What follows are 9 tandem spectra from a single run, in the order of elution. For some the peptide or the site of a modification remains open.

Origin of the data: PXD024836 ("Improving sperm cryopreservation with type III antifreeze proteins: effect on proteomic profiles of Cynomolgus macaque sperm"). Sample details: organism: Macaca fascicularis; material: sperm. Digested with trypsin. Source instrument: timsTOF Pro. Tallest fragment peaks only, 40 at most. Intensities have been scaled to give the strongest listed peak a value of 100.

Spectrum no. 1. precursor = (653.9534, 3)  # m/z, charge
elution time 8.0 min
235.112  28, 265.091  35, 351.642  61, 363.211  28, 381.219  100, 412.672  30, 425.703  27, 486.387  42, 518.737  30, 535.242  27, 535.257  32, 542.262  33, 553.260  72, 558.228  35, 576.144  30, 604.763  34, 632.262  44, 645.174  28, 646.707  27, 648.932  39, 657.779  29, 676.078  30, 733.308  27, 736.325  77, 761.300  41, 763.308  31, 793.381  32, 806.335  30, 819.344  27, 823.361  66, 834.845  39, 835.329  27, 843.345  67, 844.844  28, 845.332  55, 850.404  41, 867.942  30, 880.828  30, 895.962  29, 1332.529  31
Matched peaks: 363.21 -> y3-H2O | 381.22 -> y3 | 425.70 -> b8++ | 518.74 -> b10++ | 535.26 -> y5 | 542.26 -> b5-NH3 | 657.78 -> y13++ | 733.31 -> b15-NH3++ | 736.33 -> y7 | 793.38 -> b7 | 806.34 -> y8-NH3 | 823.36 -> y8 | 850.40 -> b8
Assignment: FKPGESFGGETSNSGD[-18.0106]PHK
Match probability: 15%
Other candidates: FKPGESFGGETSNS[-18.0106]GDPHK, 10%
Localization is not certain.

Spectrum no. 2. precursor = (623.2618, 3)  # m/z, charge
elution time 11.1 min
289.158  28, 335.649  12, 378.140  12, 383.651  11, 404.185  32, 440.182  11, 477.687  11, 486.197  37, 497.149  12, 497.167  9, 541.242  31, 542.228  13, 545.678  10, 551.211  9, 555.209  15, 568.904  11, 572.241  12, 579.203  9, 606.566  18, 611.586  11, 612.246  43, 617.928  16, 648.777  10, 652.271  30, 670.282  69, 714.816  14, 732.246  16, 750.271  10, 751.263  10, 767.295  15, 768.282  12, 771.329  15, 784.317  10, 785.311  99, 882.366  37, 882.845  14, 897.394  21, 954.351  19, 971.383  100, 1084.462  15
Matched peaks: 289.16 -> y2 | 335.65 -> y5++ | 404.19 -> y3 | 440.18 -> internal T[-18.0106]NNQ | 477.69 -> y7-NH3++ | 486.20 -> y7++ | 541.24 -> y4 | 555.21 -> b5 | 648.78 -> y10-NH3++ | 652.27 -> y5-H2O | 670.28 -> y5 | 767.30 -> b7-NH3 | 768.28 -> y6-NH3 | 771.33 -> y12++ | 784.32 -> b7 | 785.31 -> y6 | 897.39 -> b8 | 954.35 -> y7-NH3 | 971.38 -> y7 | 1084.46 -> y8
Assignment: NET[-18.0106]NNQTIWDEHDNR
Match probability: 55%
Other candidates: NE[-18.0106]TNNQTIWDEHDNR, 30%
Localization is not certain.

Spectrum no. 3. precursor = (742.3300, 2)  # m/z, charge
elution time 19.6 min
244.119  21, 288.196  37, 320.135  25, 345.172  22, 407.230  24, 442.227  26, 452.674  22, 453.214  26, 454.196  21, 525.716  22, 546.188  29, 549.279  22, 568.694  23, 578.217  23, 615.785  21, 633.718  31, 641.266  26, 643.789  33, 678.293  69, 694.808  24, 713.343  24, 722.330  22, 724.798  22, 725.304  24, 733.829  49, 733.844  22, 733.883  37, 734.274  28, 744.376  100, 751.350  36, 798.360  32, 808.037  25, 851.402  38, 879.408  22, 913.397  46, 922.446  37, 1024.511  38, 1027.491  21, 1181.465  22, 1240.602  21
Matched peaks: 442.23 -> b4 | 733.83 -> prec-NH3++ | 913.40 -> y7
Assignment: PTDKEDYMTDLR
Match probability: 45%

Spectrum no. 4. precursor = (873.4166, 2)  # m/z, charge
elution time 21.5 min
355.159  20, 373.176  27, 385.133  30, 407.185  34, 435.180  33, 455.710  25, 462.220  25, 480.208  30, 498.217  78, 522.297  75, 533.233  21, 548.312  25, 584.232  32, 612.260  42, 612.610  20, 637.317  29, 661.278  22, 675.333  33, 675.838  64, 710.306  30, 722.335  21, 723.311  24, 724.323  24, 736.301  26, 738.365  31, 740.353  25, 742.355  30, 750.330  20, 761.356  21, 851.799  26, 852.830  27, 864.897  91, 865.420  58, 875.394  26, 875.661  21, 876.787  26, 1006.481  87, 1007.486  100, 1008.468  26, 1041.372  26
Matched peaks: 480.21 -> b5-H2O | 498.22 -> b5 | 522.30 -> y4 | 612.26 -> b6 | 637.32 -> y5 | 675.33 -> y12++ | 722.34 -> b7-H2O | 723.31 -> b7-NH3 | 724.32 -> y13-NH3++ | 738.37 -> y6 | 740.35 -> b7 | 761.36 -> y14++ | 864.90 -> prec-NH3++ | 1006.48 -> y9 | 1007.49 -> y9 isotope | 1008.47 -> b10
Assignment: [-18.0106]-EIGDTNKPGNTDFSIR
Match probability: 35%

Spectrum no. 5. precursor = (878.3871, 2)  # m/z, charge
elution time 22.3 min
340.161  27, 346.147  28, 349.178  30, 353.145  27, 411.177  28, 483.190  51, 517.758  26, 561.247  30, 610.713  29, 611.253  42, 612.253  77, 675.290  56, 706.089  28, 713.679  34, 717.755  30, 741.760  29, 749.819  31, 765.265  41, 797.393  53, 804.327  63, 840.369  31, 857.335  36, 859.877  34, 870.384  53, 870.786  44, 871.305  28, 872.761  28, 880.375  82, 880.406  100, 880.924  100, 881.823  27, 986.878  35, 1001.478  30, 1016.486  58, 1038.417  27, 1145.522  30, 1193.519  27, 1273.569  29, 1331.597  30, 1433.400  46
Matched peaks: 349.18 -> y3 | 411.18 -> b7-H2O++ | 483.19 -> b4 | 561.25 -> y5 | 611.25 -> b5 | 675.29 -> y6 | 804.33 -> y7 | 1016.49 -> y9 | 1145.52 -> y10 | 1273.57 -> y11
Assignment: [-18.0106]-ESHFQEVLENPDDSK
Match probability: 40%

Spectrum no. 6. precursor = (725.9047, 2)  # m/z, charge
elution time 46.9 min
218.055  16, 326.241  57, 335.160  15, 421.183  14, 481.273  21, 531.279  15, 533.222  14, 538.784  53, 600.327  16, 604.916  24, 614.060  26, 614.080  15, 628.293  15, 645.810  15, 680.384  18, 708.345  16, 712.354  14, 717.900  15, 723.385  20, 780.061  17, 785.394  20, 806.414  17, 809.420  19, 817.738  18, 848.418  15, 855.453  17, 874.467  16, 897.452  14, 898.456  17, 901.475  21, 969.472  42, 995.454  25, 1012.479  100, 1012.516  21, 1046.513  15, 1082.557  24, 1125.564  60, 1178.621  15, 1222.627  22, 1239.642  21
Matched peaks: 326.24 -> b3 | 481.27 -> y3 | 723.39 -> y5 | 897.45 -> y7 | 995.45 -> y8-NH3 | 1012.48 -> y8 | 1125.56 -> y9
Assignment: IVLLDSSLEYK[+43.0058]K
Match probability: 30%
Other candidates: IVLLDSSLEYKK[+43.0058], 10%
Localization is not certain.

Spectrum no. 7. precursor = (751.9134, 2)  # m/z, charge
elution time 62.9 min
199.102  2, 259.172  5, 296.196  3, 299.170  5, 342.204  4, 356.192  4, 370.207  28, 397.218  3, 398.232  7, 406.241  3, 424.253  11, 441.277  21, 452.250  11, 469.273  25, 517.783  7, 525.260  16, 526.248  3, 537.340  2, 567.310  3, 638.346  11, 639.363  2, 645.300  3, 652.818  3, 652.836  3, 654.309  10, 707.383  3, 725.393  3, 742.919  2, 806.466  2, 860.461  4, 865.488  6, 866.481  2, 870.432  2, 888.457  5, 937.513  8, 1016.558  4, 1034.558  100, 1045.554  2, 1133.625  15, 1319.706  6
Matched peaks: 299.17 -> internal LGQ | 370.21 -> b4 | 397.22 -> internal PWL | 441.28 -> a5 | 452.25 -> b5-NH3 | 469.27 -> b5 | 517.78 -> y8++ | 525.26 -> y4 | 567.31 -> y9++ | 638.35 -> y5 | 725.39 -> internal PWLLSQ | 742.92 -> prec-H2O++ | 865.49 -> b8 | 937.51 -> y7 | 1016.56 -> y8-H2O | 1034.56 -> y8 | 1133.63 -> y9
Assignment: ALGQVPWLLSQYK
Match probability: 90%

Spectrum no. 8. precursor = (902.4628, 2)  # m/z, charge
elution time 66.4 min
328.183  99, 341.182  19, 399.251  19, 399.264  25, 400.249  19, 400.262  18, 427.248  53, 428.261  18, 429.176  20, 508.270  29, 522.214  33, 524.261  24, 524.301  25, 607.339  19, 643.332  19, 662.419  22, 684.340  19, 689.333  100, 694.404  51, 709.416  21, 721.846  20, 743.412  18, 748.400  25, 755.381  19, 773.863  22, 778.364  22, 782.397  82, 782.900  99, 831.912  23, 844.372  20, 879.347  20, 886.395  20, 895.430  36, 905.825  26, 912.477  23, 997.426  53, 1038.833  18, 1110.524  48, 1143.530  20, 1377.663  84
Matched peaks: 328.18 -> b3 | 427.25 -> b4 | 524.30 -> b5 | 643.33 -> internal PAVIFD | 689.33 -> y13++ | 694.40 -> b7 | 997.43 -> y9 | 1377.66 -> y13
Assignment: VLDVPAVIFDNGSGLC[+57.0215]K
Match probability: 85%

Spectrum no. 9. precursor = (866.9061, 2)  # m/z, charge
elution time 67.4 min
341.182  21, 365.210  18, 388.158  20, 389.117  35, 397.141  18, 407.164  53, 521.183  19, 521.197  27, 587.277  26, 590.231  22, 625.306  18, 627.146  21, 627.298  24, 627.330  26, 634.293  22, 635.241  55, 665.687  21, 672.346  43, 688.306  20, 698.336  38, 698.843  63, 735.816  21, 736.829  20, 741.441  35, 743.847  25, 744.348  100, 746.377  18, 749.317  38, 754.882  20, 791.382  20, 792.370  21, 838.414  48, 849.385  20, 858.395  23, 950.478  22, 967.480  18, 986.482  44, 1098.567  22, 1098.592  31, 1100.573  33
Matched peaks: 407.16 -> y3 | 521.20 -> y4 | 627.33 -> b6 | 635.24 -> y5 | 838.41 -> b8 | 858.40 -> prec-NH3++ | 967.48 -> b9-H2O | 1098.59 -> b10
Assignment: IPSITDPNFINNC[+57.0215]LD
Match probability: 85%